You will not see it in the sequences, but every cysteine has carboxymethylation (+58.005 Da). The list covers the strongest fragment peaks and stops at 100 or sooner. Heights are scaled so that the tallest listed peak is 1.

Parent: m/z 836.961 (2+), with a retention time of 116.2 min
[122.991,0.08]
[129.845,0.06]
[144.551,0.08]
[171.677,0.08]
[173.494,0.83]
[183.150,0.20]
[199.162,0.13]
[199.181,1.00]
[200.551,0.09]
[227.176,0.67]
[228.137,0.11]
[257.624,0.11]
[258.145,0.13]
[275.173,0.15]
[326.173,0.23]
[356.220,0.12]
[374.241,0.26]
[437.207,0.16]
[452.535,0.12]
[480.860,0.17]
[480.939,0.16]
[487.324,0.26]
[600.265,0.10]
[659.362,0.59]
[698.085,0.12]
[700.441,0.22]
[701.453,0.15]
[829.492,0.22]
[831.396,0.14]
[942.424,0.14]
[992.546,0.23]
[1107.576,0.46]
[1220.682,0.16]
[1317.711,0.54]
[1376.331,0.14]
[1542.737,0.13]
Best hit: LIEPLDYENVIVQK
ID confidence: 0.99
Calculated mass: 1671.9083 Da
Share of listed intensity explained: 61%
Protein's organism: Homo sapiens
Stretches of unproven order: P4-L5, N9-V10, Q13-K14
Peak labels:
a2+	199.181
b2+	227.176
y11++	659.362
y11+	1317.711
y9+	1107.576
y4+	487.324
y3+	374.241
y8+	992.546
internal PLD	326.173
y6+	700.441
y7+	829.492
y2+	275.173
y2-NH3+	258.145
b3+	356.220
internal VQ	228.137

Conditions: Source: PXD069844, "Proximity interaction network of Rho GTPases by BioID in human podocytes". In terms of species, the sample is from Homo sapiens. The sample: material: immortalized podocytes, streptavidin pulldown; treatment: BioID bait Rac1; genotype: nucleotide-free mutant. Digestion: trypsin. The measurements were made on Orbitrap Fusion.